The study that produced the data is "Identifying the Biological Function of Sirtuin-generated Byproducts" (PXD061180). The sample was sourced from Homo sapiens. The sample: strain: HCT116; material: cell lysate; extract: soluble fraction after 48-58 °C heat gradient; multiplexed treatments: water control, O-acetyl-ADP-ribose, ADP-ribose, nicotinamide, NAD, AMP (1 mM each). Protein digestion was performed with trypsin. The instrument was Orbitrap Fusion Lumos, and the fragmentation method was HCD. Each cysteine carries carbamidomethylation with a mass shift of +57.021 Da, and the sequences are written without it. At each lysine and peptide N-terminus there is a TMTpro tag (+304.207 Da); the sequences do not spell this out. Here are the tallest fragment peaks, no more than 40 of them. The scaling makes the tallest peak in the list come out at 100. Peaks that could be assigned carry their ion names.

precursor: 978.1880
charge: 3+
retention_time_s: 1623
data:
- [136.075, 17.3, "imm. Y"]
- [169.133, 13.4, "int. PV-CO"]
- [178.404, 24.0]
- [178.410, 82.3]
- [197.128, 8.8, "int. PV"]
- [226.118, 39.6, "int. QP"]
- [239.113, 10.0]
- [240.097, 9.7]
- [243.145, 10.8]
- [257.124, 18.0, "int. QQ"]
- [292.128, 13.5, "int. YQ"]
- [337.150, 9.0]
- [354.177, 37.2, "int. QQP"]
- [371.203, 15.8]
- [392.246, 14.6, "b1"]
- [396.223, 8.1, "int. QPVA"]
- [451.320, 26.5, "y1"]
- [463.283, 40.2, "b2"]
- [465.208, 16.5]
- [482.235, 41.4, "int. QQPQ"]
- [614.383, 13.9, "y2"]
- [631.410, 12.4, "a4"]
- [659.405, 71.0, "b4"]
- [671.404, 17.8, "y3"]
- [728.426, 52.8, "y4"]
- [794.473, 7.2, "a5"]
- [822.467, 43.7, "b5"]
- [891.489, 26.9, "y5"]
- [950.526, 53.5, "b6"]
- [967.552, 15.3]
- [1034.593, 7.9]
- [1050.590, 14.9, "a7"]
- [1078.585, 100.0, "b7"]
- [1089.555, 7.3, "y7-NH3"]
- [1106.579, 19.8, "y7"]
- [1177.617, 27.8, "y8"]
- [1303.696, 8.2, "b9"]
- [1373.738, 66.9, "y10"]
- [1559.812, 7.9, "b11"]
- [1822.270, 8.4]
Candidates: {"SAPVYQQPQQQPVAQSYGGYK": 0.99}
PTMs: only the fixed ones | Chemical formula: C120[13C]14H204N30[15N]4O39 | Error: +1.6 ppm | Bonds covered: 15 of 20 | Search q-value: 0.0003 | Protein: LIM and SH3 domain protein 1 (LASP1, Q14847) | Position in protein: 167-187 | Organism: Homo sapiens | Neutral mass: 2931.542 Da | Specificity: one end was not made by the enzyme | Stretches of unproven order: P3-V4, P8-Q9, P12-V13, Q15-S16